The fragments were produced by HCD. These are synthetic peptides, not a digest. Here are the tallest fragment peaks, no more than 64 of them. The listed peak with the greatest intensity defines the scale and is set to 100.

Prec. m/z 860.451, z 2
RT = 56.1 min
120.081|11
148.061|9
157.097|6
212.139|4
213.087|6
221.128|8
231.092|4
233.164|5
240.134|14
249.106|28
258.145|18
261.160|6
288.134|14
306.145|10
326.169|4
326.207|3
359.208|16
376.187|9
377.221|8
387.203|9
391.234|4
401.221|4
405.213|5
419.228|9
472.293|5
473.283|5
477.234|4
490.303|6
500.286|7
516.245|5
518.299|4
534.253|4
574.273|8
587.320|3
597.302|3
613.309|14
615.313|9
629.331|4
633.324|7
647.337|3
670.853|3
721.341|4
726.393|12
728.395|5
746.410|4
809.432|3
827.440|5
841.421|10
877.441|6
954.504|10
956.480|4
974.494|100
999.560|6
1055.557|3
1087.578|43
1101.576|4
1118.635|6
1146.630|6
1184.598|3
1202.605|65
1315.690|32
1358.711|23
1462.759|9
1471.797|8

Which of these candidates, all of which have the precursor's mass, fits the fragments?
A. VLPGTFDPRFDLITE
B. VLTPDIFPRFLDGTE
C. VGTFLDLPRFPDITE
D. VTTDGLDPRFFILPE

Answer: C

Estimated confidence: very strong, 99%
Identified fragments: 120.081 = immonium F, 148.061 = y(1), 157.097 = b(2), 213.087 = internal PD, 233.164 = internal FL-CO, 240.134 = b(3)-H2O, 249.106 = y(2), 258.145 = b(3), 261.160 = internal FL, 288.134 = internal GTF-H2O, 306.145 = internal GTF, 326.169 = internal DLP, 376.187 = internal FLD, 377.221 = a(4), 387.203 = b(4)-H2O, 405.213 = b(4), 419.228 = internal GTFL, 477.234 = internal TFLD, 490.303 = a(5), 500.286 = b(9)^2, 518.299 = b(5), 574.273 = y(5), 613.309 = internal PRFPD, 615.313 = b(6)-H2O, 633.324 = b(6), 670.853 = b(12)-H2O^2, 721.341 = y(6), 726.393 = internal PRFPDI, 728.395 = b(7)-H2O, 746.410 = b(7), 877.441 = y(7), 956.480 = y(8)-H2O, 974.494 = y(8), 999.560 = b(9), 1087.578 = y(9), 1118.635 = a(10), 1146.630 = b(10), 1184.598 = y(10)-H2O, 1202.605 = y(10), 1315.690 = y(11), 1358.711 = b(12), 1462.759 = y(12), 1471.797 = b(13)